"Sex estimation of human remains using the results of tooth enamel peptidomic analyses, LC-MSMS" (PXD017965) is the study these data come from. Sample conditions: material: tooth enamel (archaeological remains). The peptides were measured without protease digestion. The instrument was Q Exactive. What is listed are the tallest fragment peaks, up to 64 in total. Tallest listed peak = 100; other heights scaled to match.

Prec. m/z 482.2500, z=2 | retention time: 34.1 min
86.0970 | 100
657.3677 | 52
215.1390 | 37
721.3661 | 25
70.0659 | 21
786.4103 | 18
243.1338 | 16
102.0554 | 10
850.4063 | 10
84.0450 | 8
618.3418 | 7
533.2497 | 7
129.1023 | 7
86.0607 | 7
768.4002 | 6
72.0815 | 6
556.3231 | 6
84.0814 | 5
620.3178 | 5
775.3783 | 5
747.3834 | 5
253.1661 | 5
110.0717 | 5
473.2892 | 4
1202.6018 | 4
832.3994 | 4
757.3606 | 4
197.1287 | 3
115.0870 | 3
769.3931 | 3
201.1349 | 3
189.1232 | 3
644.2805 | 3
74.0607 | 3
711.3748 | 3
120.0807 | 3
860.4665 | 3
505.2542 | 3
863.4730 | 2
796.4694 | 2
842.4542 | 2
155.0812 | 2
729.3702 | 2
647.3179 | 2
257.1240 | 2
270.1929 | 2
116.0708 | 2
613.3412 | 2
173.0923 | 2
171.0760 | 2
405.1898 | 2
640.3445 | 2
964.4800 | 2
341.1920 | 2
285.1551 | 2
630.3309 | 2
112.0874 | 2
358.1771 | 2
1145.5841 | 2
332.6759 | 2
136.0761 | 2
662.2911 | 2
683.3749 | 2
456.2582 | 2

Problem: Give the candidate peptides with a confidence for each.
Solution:
* LETM(+15.99)RQLG	99%

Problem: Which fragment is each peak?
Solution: 189.1232 = y2, 620.3178 = y5, 721.3661 = y6, 850.4063 = y7, 243.1338 = b2, 647.3179 = b5, 775.3783 = b6, 456.2582 = y4-NH3, 556.3231 = y5-CH4SO, 657.3677 = y6-CH4SO, 786.4103 = y7-CH4SO, 832.3994 = y7-H2O, 711.3748 = b6-CH4SO, 757.3606 = b6-H2O, 215.1390 = a2, 747.3834 = a6, 405.1898 = internal TM(+15.99)R, 533.2497 = internal TM(+15.99)RQ, 74.0607 = imm(T), 84.0450 = imm(E-H2O), 86.0970 = imm(L/I), 102.0554 = imm(E), 112.0874 = imm(R-NH3)

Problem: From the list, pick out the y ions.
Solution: y2, y5, y6 and y7.

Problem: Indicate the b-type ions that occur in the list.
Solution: b2, b5 and b6.